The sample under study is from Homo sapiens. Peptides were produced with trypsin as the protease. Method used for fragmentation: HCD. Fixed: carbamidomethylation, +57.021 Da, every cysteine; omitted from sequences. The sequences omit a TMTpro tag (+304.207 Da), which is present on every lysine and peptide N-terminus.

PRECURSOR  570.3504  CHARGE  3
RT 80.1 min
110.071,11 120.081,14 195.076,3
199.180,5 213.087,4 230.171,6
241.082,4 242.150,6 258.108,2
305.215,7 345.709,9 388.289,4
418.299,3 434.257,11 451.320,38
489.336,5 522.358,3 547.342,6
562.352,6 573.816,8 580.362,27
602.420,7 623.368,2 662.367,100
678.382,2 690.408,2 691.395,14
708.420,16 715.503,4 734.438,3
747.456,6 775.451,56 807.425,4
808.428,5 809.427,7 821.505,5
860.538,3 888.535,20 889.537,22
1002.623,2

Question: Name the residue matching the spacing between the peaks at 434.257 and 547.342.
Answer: The difference is 113.085, which corresponds to leucine or isoleucine (L/I), residue mass 113.084.

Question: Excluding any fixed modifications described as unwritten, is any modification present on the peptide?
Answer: No.

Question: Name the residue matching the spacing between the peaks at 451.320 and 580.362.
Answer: The interval measures 129.042 and matches glutamate (E), residue mass 129.043.

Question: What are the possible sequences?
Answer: ELDILLQEK [very strong, 99%]

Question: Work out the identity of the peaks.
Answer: 242.150 is internal LQ, 258.108 is internal QE, 305.215 is cleaved tag, 345.709 is y3-H2O++, 434.257 is b1, 451.320 is y1, 547.342 is b2, 562.352 is y2-H2O, 580.362 is y2, 662.367 is b3, 690.408 is y3-H2O, 691.395 is y3-NH3, 708.420 is y3, 747.456 is a4, 775.451 is b4, 821.505 is y4, 860.538 is a5, 888.535 is b5, 889.537 is b5 M+1

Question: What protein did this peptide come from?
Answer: ATP-dependent DNA/RNA helicase DHX36 (DHX36, Q9H2U1), residues 952 to 960.

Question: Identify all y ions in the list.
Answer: y1, y2, y3 and y4.

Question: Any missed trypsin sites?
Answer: Count: 0.

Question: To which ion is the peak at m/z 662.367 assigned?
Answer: m/z 662.367 is b3: the first 3 residues (ELD), charge 1+.